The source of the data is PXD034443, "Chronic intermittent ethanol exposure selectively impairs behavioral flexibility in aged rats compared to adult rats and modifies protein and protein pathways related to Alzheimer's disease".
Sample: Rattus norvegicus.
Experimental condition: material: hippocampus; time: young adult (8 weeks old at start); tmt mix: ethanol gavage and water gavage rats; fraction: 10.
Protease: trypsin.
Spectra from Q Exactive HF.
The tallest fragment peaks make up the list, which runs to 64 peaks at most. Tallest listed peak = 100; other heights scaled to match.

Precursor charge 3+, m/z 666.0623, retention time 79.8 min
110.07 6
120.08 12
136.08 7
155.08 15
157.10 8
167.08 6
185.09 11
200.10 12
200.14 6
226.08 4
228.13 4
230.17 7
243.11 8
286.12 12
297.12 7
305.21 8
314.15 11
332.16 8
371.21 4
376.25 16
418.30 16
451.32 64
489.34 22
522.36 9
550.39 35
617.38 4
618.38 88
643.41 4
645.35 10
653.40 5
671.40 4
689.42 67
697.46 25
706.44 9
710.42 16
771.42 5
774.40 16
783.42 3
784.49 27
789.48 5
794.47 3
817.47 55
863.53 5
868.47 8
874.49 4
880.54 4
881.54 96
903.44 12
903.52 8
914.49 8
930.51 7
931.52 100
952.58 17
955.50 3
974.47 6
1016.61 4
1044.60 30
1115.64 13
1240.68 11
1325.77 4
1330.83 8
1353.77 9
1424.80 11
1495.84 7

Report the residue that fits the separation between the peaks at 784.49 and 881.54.
For a gap of 97.05, the match is proline (P), with residue mass 97.05.

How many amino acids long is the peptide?
13 amino acid residues.

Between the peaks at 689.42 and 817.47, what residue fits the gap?
Observed 128.05, residue mass 128.06, matched to glutamine (Q).

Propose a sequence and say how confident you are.
(tmtpro)-LAEAQNIAPSFVK(tmtpro) [confident, 99%]

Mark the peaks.
mz,ion
451.32,y1
550.39,y2
697.46,y3
784.49,y4
881.54,y5
952.58,y6
418.30,b1
489.34,b2
618.38,b3
689.42,b4
817.47,b5
931.52,b6
1044.60,b7
1115.64,b8
863.53,y5-H2O
671.40,b4-H2O
914.49,b6-NH3
789.48,a5
903.52,a6
1016.61,a7
157.10,PS-CO internal
167.08,PS-H2O internal
185.09,PS internal
200.10,AQ internal
200.14,NI-CO internal
228.13,NI internal
243.11,QN internal
314.15,PSF-H2O internal
332.16,PSF internal
120.08,imm. F
305.21,tag ion